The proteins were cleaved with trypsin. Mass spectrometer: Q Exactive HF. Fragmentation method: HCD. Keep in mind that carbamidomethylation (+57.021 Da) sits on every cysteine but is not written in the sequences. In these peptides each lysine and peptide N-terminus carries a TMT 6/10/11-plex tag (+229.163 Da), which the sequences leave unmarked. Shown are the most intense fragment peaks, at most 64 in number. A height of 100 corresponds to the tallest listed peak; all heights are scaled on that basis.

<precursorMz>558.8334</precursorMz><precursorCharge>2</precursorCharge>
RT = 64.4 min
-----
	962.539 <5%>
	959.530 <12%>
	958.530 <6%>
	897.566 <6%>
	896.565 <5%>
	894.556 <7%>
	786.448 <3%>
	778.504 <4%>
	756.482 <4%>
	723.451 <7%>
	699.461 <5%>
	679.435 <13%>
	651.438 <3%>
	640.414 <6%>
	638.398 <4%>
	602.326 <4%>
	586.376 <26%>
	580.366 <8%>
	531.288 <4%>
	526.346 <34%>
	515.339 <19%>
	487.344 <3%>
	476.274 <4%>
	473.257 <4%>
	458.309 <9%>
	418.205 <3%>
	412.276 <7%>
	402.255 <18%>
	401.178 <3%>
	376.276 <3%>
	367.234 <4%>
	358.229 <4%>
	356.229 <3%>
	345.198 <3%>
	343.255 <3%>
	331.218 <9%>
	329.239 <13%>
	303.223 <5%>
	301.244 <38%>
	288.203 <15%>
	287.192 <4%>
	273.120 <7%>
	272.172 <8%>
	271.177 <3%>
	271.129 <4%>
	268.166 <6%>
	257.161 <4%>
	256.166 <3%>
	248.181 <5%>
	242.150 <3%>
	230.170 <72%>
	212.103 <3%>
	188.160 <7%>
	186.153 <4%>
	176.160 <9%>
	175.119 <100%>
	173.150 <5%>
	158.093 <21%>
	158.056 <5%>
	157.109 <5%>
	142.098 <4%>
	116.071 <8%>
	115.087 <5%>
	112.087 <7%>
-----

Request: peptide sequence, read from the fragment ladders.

The neutral mass is 1115.652 Da for the 2+ precursor at m/z 558.8334.

y ladder, starting at 19.018 for water plus a proton, read from the C-terminus:
y1 175.119: +156.101 = R
y 418.205: +243.086 = a gap (could be D + Q, or E + N, or G + W, in either order)
y 531.288: +113.083 = L/I
y 602.326: +71.038 = A
y 786.448: +184.122 = a gap (could be A + L/I, in either order)
Step from the final y ion to the whole peptide (MH+): 330.21 = T with the terminal +229.16

In the b series, reading runs from the N-terminus and begins at a proton (1.007):
b1 331.218: +330.211 = T with the terminal +229.16
b2 402.255: +71.037 = A
b3 515.339: +113.084 = L/I
b4 586.376: +71.037 = A
b5 699.461: +113.085 = L/I
b6 756.482: +57.021 = G
Gap from the last b ion to MH+ - H2O: 342.17 = a gap (could be R + W, in either order)

Across the two ladders, b 756.482 to the complement of y 175.119: 186.07 = a gap (could be W, or A + D, or E + G, in either order)

From these steps alone: TALALG(186.07 Da)R. Any L could be I.

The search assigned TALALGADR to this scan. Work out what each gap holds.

186.07: AD, 186.064 by calculation
Peptide mass: 1115.650 Da (calculated).

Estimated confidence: 0.99
Peak annotations:
112.087 → Imm-R-NH3
157.109 → y1-H2O+
158.093 → y1-NH3+
175.119 → y1+
230.170 → cleaved tag
242.150 → internal-ALG
256.166 → internal-ALA
273.120 → y2-NH3+
303.223 → a1+
331.218 → b1+
401.178 → y4-NH3+
402.255 → b2+
418.205 → y4+
487.344 → a3+
515.339 → b3+
531.288 → y5+
586.376 → b4+
602.326 → y6+
699.461 → b5+
756.482 → b6+
786.448 → y8+